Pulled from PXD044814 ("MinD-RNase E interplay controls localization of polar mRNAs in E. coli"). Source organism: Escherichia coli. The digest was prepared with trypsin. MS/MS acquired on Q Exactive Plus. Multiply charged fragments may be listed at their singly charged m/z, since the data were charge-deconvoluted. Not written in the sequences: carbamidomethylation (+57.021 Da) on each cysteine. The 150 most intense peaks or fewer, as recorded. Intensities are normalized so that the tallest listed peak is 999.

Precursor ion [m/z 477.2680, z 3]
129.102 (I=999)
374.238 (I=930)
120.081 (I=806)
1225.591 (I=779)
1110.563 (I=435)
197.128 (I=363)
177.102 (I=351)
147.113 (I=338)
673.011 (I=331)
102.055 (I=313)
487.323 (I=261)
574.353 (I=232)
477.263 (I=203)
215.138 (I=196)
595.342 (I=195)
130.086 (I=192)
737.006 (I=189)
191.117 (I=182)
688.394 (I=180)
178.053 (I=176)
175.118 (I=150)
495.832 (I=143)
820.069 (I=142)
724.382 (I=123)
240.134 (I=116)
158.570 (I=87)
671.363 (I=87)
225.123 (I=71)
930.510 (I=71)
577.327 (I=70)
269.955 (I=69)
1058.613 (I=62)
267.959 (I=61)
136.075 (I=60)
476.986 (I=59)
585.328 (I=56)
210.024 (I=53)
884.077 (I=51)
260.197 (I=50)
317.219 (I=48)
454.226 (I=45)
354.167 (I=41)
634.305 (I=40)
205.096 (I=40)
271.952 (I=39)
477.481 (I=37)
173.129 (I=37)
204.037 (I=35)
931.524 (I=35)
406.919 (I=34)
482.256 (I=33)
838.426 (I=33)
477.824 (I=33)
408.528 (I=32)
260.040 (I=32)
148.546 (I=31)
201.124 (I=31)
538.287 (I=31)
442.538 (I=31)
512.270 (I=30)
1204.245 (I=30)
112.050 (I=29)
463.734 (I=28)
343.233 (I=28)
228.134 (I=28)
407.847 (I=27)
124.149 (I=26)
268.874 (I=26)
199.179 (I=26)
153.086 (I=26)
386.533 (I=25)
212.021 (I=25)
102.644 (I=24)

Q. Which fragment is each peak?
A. 147.113 (y1 +K) | 260.197 (y2 +I) | 317.219 (y3 +G) | 374.238 (y4 +G) | 487.323 (y5 +L) | 574.353 (y6 +S) | 688.394 (y7 +N) | 930.510 (y9 +LE) | 1058.613 (y10 +K) | 129.102 (y1-H2O) | 130.086 (y1-NH3) | 671.363 (y7-NH3) | 585.328 (y11-H2O++) | 225.123 (b2-H2O) | 354.167 (b3-H2O) | 482.256 (b4-H2O) | 595.342 (b5-H2O) | 724.382 (b6-H2O) | 838.426 (b7-H2O) | 463.734 (b8-NH3++) | 102.055 (a1) | 215.138 (a2) | 477.263 (precursor+++) | 228.134 (internal-LGG)

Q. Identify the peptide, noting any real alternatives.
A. ELEKLENSLGGIK
Conf.: 99%

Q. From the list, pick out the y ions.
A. y1, y2, y3, y4, y5, y6, y7, y9 and y10.

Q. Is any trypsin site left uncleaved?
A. The peptide has 1, after K4.

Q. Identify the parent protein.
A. Small ribosomal subunit protein uS2 (rpsB, P0A7V2), residues 140 to 152.